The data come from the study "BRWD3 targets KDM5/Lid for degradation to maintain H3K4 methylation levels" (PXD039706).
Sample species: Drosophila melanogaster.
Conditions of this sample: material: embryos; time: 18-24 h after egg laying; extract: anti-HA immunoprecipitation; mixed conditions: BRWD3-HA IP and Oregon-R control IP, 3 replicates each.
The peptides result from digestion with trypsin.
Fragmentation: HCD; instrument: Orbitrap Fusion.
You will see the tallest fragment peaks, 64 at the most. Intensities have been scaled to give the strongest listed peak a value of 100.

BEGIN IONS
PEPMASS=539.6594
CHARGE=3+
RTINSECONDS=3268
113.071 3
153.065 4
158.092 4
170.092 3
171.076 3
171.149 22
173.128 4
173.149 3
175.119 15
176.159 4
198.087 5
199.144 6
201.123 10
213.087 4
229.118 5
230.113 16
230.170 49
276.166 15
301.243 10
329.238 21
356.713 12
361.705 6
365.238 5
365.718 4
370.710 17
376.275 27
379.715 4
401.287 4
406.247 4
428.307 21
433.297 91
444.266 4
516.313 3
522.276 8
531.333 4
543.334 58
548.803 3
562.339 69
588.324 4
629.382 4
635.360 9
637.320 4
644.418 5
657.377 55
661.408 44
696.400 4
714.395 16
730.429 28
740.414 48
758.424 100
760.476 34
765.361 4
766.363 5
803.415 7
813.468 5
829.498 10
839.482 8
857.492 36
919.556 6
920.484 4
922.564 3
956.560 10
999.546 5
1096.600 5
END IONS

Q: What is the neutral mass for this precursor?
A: Using (m/z − 1.00728) × 3, the mass is 1615.956 Da.

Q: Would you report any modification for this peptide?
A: Yes, modified as follows: a TMT 6/10/11-plex tag on the N-terminus and a TMT 6/10/11-plex tag on K11.

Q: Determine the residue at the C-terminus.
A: K = lysine.

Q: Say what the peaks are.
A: 171.149 -> int. VV-CO, 173.128 -> int. TV-CO, 199.144 -> int. VV, 201.123 -> int. TV, 229.118 -> int. VE, 230.170 -> whole tag, 301.243 -> a1, 329.238 -> b1, 376.275 -> y1, 428.307 -> b2, 433.297 -> y2, 543.334 -> b3, 562.339 -> y3, 629.382 -> a4, 657.377 -> b4, 661.408 -> y4, 730.429 -> a5, 740.414 -> b5-H2O, 758.424 -> b5, 760.476 -> y5, 829.498 -> a6, 839.482 -> b6-H2O, 857.492 -> b6, 956.560 -> b7

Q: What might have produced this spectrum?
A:
#1 [+229.1629]-VVDNTVVVEGK[+229.1629], probability 99%

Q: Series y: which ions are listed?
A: y1, y2, y3, y4 and y5.